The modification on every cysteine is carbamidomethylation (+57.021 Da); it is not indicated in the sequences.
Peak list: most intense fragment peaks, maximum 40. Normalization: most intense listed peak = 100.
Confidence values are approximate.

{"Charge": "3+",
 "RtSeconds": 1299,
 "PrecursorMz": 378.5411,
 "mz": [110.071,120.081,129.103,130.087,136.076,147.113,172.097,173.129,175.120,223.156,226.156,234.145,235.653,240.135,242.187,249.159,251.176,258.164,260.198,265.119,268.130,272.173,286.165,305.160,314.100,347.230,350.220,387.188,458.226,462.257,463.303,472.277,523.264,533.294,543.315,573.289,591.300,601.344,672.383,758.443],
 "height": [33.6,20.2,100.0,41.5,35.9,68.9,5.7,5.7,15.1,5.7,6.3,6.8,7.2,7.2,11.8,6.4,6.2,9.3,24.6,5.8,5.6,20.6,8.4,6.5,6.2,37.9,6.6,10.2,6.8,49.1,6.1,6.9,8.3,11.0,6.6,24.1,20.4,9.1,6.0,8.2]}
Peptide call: LKETAEN[Deamidated]SLK
Confidence in the match: 0.99
Chemical formula: C48H84N12O19 | Calculated monoisotopic mass: 1132.5976 Da | Error: +3.4 ppm | Cleavages seen: 7 of 9 | From protein: Heat shock protein 105 kDa (HSPH1, Q92598) | Organism: Homo sapiens | Observed mass: 1132.601 Da | Order not fixed by the main ion series: L1-K2, E3-T4
Matched peaks: 147.11 y1, 260.20 y2, 347.23 y3, 462.26 y4, 591.30 y5, 242.19 b2, 472.28 b4, 543.32 b5, 129.10 y1-H2O, 130.09 y1-NH3, 573.29 y5-H2O

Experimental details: Organism of origin: Homo sapiens. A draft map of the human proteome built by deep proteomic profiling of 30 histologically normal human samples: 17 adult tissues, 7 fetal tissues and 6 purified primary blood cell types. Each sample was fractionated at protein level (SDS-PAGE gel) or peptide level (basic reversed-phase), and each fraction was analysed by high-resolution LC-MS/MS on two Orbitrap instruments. Recorded for this sample: clinical group: histologically normal; time: adult; material: frontal cortex; extract: basic reversed-phase peptide fractionation; method: basic reversed-phase fractionation, LTQ Orbitrap Elite; fraction: 12. The protease here was trypsin. Fragmentation type: HCD.